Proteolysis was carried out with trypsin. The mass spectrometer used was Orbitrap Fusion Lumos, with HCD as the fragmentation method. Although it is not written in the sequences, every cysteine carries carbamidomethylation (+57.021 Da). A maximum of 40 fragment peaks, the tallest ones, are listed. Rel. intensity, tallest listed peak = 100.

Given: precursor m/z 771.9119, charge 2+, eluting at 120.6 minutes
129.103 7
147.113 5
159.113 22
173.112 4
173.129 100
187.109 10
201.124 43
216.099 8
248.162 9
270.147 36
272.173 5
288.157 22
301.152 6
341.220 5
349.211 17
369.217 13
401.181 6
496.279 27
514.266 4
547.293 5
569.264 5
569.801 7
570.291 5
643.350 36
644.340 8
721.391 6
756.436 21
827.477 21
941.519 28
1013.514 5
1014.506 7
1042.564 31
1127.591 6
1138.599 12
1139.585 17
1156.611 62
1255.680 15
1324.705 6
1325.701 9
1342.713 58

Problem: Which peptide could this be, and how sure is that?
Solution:
  TVSVNTNALFFTTK [99%]

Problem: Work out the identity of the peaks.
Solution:
m/z 129.103: y1-18
m/z 147.113: y1
m/z 159.113: int(VS-28)
m/z 173.129: a2
m/z 187.109: int(VS)
m/z 201.124: b2
m/z 216.099: int(NT)
m/z 248.162: y2
m/z 270.147: b3-18
m/z 288.157: b3
m/z 301.152: int(SVN)
m/z 349.211: y3
m/z 369.217: b4-18
m/z 401.181: int(NTNA)
m/z 496.279: y4
m/z 569.801: y10-18^2
m/z 570.291: y10-17^2
m/z 643.350: y5
m/z 721.391: y13^2
m/z 756.436: y6
m/z 827.477: y7
m/z 941.519: y8
m/z 1042.564: y9
m/z 1138.599: y10-18
m/z 1139.585: y10-17
m/z 1156.611: y10
m/z 1255.680: y11
m/z 1324.705: y12-18
m/z 1325.701: y12-17
m/z 1342.713: y12

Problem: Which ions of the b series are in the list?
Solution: b2 and b3.

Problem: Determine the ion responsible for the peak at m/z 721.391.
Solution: At m/z 721.391: y13^2, corresponding to the last 13 residues (VSVNTNALFFTTK), charge 2+.

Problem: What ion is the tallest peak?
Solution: m/z 173.129 is a2: the first 2 residues (TV), charge 1+, minus CO.

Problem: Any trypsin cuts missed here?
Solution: None.